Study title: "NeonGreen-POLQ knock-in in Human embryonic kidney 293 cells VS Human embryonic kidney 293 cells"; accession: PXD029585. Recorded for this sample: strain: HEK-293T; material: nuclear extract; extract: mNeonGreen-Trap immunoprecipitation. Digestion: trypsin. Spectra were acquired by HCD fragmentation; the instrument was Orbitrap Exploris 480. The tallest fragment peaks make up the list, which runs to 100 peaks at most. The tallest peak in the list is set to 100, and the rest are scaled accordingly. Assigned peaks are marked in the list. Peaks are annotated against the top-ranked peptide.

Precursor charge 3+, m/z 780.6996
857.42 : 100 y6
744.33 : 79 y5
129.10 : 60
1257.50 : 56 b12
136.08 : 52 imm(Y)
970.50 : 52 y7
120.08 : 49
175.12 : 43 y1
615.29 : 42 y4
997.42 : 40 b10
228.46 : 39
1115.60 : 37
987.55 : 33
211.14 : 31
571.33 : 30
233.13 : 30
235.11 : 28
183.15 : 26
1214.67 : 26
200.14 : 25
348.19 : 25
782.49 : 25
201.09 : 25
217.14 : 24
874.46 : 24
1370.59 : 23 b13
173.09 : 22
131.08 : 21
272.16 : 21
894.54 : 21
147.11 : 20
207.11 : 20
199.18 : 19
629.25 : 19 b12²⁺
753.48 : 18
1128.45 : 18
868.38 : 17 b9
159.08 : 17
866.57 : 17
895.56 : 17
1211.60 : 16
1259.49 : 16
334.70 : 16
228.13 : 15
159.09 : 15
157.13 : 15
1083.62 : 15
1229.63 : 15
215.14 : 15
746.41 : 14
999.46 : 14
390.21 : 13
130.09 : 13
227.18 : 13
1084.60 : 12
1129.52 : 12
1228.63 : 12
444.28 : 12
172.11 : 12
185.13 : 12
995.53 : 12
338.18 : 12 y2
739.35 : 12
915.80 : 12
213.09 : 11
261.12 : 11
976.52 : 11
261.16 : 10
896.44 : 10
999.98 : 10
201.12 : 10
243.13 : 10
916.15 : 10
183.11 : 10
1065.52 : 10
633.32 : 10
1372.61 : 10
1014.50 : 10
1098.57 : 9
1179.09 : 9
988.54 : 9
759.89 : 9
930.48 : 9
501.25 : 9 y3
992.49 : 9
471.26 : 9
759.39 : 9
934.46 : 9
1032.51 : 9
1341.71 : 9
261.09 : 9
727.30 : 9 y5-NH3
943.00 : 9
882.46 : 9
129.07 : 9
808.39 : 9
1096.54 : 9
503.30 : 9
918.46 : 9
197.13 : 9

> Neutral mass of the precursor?
That works out to 2339.077 Da: (m/z − 1.00728) × 3.

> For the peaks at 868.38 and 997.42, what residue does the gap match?
Subtraction gives 129.04, which matches the residue mass of glutamate (E) (129.04).

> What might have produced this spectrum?
SSAGIDHAEEMELLLENYYR
Confidence in the match: 98%

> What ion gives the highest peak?
At m/z 857.42 the ion is y6, which denotes the last 6 residues (LENYYR), charge 1+.